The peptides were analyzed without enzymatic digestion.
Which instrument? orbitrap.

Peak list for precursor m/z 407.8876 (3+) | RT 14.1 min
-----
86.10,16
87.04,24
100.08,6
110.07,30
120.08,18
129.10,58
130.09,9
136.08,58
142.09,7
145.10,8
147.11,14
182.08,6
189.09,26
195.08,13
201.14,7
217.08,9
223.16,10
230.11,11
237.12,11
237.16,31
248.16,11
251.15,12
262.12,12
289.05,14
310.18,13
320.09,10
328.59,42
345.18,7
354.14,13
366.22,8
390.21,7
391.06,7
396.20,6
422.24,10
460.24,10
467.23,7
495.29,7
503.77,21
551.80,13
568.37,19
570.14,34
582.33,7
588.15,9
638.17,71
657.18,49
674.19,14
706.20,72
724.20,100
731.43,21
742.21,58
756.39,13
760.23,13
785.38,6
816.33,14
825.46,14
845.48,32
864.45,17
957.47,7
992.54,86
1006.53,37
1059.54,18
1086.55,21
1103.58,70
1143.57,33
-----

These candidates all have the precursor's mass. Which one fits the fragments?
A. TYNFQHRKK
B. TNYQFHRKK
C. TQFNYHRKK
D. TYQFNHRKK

C; TQFNYHRKK.

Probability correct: 99%
Peak labels:
* 110.07 = immonium H
* 120.08 = immonium F
* 129.10 = y1-H2O
* 130.09 = y1-NH3
* 136.08 = immonium Y
* 147.11 = y1
* 230.11 = b2
* 366.22 = y5^2
* 568.37 = y4
* 731.43 = y5
* 845.48 = y6
* 992.54 = y7
* 1103.58 = y8-NH3
Probably co-isolated: SEHISSSGKKY, charge 3, m/z 408.21; its peaks: y1 182.08, b2 217.08, y2 310.18, b3 354.14, b4 467.23, y4 495.29, y5 582.33, y7 756.39, y9 1006.53